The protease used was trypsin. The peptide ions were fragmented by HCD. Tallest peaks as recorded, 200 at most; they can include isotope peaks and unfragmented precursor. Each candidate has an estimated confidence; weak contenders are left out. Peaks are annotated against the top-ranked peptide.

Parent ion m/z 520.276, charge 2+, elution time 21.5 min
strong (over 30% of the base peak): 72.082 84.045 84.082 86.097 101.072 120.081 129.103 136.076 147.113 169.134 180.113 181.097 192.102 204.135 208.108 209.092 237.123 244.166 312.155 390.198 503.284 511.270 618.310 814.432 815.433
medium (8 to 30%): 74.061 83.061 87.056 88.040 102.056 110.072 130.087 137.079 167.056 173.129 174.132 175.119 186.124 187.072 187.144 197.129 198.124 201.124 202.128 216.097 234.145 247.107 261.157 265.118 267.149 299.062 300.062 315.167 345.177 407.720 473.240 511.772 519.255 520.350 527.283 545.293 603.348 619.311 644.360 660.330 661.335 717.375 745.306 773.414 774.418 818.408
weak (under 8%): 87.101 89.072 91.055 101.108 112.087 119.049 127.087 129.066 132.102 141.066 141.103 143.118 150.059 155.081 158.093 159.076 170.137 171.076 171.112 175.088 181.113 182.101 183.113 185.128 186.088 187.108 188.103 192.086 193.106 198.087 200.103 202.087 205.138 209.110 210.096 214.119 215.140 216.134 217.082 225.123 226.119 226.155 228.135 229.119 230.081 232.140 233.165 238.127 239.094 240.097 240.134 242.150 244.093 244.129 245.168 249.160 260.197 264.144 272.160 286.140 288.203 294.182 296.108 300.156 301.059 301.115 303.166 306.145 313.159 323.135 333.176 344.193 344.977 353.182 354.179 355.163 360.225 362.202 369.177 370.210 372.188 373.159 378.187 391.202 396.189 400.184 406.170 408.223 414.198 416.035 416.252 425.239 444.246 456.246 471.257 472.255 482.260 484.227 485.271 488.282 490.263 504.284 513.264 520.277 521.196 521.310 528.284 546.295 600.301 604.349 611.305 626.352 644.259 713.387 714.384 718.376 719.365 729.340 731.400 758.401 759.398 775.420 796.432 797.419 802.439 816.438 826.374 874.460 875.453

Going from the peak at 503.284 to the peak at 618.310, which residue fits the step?
Gap of 115.026 observed, consistent with residue mass 115.027 for aspartate (D).

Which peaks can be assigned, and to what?
147.113 = y1 | 204.135 = y2 | 333.176 = y3 | 390.198 = y4 | 503.284 = y5 | 618.310 = y6 | 717.375 = y7 | 814.432 = y8 | 407.720 = y8(2+) | 456.246 = y9(2+) | 226.119 = b2 | 129.103 = y1-H2O | 130.087 = y1-NH3 | 186.124 = y2-H2O | 187.108 = y2-NH3 | 315.167 = y3-H2O | 372.188 = y4-H2O | 485.271 = y5-H2O | 600.301 = y6-H2O | 208.108 = b2-H2O | 209.092 = b2-NH3 | 306.145 = b3-NH3 | 818.408 = b8-H2O | 101.072 = a1 | 198.124 = a2 | 511.270 = precursor-H2O(2+) | 520.277 = precursor(2+) | 244.093 = int(GEG) | 286.140 = int(DLG) | 294.182 = int(PPV) | 300.156 = int(LGE) | 312.155 = int(PVD) | 425.239 = int(PVDL) | 482.260 = int(PVDLG) | 611.305 = int(PVDLGE) | 72.082 = imm. V | 84.045 = imm. E-H2O | 84.082 = imm. K-NH3 | 86.097 = imm. L/I | 88.040 = imm. D | 101.108 = imm. K | 102.056 = imm. E | 87.101 = imm. L/I M+1 | 205.138 = y2 M+1 | 209.110 = b2-H2O M+1 | 210.096 = b2-NH3 M+1 | 313.159 = int(PVD) M+1 | 391.202 = y4 M+1 | 408.223 = y8(2+) M+1 | 504.284 = y5 M+1 | 511.772 = precursor-H2O(2+) M+1 | 619.311 = y6 M+1 | 718.376 = y7 M+1 | 815.433 = y8 M+1 | 816.438 = y8 M+2

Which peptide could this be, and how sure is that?
1) QPPVDLGEGK (0.99)